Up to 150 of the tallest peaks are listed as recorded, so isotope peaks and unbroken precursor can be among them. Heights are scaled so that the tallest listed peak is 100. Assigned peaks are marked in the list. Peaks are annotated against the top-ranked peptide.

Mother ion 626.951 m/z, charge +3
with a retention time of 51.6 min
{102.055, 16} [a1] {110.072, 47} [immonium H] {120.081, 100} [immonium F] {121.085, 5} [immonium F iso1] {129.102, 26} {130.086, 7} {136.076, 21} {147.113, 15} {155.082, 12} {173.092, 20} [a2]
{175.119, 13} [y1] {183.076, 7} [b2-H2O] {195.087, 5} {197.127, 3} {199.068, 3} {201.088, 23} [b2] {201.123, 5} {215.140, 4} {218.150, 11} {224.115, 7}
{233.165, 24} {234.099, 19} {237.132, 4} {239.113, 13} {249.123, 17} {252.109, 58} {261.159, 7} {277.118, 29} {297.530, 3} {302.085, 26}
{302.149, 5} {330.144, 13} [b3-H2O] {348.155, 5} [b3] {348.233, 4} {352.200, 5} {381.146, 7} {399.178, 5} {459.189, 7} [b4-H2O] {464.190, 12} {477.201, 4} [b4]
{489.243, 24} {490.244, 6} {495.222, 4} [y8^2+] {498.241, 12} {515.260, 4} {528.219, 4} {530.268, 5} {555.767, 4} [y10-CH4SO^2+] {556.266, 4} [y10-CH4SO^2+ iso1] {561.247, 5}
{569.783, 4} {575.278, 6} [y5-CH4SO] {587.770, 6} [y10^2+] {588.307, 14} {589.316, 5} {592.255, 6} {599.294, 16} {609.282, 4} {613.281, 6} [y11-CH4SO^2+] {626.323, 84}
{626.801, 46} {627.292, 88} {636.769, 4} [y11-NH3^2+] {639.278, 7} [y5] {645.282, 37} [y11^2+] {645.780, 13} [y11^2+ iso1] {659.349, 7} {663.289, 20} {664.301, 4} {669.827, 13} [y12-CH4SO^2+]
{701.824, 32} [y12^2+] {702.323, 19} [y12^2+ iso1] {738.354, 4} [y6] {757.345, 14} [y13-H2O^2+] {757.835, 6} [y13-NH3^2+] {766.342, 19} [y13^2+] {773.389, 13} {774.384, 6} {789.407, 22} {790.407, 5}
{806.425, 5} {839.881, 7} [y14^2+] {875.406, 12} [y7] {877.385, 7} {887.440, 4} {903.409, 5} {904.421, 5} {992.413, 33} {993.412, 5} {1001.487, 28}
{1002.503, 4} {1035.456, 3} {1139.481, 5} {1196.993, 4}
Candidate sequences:
* EAFELDNANHVM[Oxidation]ESTR, high
Formula: C77H119N23O30S
Theoretical neutral mass: 1877.8214 Da
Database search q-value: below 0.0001
Measured neutral mass: 1877.831 Da
Stretches of unproven order: E1-A2, N7-A8, M12-T15

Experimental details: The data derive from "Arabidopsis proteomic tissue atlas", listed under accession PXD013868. Sampled organism(s): Arabidopsis thaliana. Experimental condition: strain: Columbia-0; genotype: wild type. Digestion protease: trypsin. Spectra were acquired by HCD fragmentation; the instrument was Q Exactive HF.